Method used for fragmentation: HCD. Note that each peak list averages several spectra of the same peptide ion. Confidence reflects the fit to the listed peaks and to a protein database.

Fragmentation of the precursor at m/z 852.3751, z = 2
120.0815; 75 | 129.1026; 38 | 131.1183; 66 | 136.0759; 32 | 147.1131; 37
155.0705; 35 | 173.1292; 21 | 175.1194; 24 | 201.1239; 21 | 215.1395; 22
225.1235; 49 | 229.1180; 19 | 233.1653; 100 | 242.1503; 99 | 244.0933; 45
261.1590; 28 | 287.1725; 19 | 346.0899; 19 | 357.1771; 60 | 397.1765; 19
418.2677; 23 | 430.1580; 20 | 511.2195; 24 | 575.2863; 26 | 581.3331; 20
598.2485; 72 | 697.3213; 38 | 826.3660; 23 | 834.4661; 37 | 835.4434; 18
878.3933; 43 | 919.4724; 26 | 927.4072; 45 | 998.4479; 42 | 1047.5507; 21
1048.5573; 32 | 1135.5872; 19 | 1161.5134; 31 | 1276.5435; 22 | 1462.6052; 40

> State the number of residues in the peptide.
It contains 15 residues.

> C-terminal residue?
K (lysine).

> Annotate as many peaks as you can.
147.1131 y1 | 397.1765 y3 | 511.2195 y4 | 598.2485 y5 | 697.3213 y6 | 826.3660 y7 | 927.4072 y8 | 998.4479 y9 | 1161.5134 y10 | 1276.5435 y11 | 1462.6052 y13 | 242.1503 b2 | 357.1771 b3 | 878.3933 b8 | 129.1026 y1-18 | 225.1235 b2-17 | 201.1239 int EV-28 | 229.1180 int EV | 244.0933 int QD | 430.1580 int QDAD | 136.0759 imm(Y)

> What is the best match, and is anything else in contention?
IQDADYATEVSNM[Dioxidation]SK (0.99)

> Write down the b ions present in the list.
b2, b3 and b8.